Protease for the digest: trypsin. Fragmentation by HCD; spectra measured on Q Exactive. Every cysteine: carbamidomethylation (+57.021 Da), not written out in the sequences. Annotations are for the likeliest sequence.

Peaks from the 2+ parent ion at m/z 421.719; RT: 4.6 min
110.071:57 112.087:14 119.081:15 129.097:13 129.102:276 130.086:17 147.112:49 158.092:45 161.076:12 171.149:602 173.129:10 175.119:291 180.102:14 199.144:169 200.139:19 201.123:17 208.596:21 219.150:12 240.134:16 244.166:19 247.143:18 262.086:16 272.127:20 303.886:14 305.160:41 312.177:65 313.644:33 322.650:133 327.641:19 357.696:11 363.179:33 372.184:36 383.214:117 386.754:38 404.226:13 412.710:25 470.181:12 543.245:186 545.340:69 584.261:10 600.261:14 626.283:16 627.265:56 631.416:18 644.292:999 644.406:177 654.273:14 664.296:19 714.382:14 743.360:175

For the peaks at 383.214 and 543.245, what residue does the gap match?
A gap of 160.031 fits cysteine (C) with carbamidomethylation, residue mass 160.031.

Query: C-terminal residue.
Arginine, i.e. R.

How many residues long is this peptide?
Its length is 7 residues.

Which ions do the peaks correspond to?
  175.119 y1+ +R
  312.177 y2+ +H
  383.214 y3+ +A
  543.245 y4+ +C
  272.127 y4++
  644.292 y5+ +T
  322.650 y5++
  743.360 y6+ +V
  372.184 y6++
  199.144 b2+ +VV
  158.092 y1-NH3+
  626.283 y5-H2O+
  627.265 y5-NH3+
  313.644 y5-H2O++
  363.179 y6-H2O++
  171.149 a2+
  412.710 p-H2O++
  173.129 int VT-CO
  201.123 int VT
  262.086 int TC
  470.181 int TCAH
  110.071 H immonium
  112.087 R-NH3 immonium

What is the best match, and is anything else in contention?
VVTCAHR
Match probability: 0.99